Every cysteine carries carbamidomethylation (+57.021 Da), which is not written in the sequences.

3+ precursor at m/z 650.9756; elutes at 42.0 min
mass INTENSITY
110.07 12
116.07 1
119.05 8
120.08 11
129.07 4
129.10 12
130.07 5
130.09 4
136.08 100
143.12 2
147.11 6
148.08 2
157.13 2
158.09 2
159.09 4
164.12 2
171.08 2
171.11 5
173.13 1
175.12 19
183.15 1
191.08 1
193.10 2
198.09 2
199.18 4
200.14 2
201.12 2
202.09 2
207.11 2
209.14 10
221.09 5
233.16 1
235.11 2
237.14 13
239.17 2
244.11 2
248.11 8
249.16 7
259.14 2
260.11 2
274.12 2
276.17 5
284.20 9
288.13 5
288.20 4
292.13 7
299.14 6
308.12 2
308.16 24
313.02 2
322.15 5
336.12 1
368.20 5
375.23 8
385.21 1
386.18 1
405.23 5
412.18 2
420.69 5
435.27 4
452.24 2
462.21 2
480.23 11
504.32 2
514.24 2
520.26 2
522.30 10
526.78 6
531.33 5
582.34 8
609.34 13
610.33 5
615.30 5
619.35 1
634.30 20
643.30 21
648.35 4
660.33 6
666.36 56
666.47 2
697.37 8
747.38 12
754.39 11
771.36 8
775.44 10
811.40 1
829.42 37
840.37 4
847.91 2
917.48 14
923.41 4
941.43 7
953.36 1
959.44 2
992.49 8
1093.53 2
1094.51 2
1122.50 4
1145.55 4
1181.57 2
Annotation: y1 = 175.12 | y2 = 276.17 | y3 = 375.23 | y4 = 522.30 | y5 = 609.34 | y6 = 666.36 | y7 = 829.42 | y8 = 992.49 | y9 = 1093.53 | b2 = 237.14 | b4 = 480.23 | b5 = 643.30 | b5²⁺ = 322.15 | b6 = 771.36 | b6²⁺ = 386.18 | b8 = 959.44 | b9 = 1122.50 | y1-NH3 = 158.09 | y2-NH3 = 259.14 | y6-H2O = 648.35 | b7-H2O = 840.37 | b7-H2O²⁺ = 420.69 | b8-H2O = 941.43 | a2 = 209.14 | a4 = 452.24 | a5 = 615.30 | a9 = 1094.51 | int(VT-CO) = 173.13 | int(YG-CO) = 193.10 | int(VT) = 201.12 | int(SF-CO) = 207.11 | int(YG) = 221.09 | int(SF) = 235.11 | int(GW) = 244.11 | int(YQ) = 292.13 | int(YGS) = 308.12 | Imm-H = 110.07 | Imm-F = 120.08 | Imm-Y = 136.08 | Imm-W = 159.09
Putative peptide: HVGWYQSTYYGSFVTR (firm, 99%)
Modified residues: none
Molecular formula: C92H123N23O25
Precursor mass error: -0.6 ppm
Intensity explained: 59%
Backbone bonds with an ion: 13 of 15

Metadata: The sample was sourced from Homo sapiens. The fragmentation method was HCD.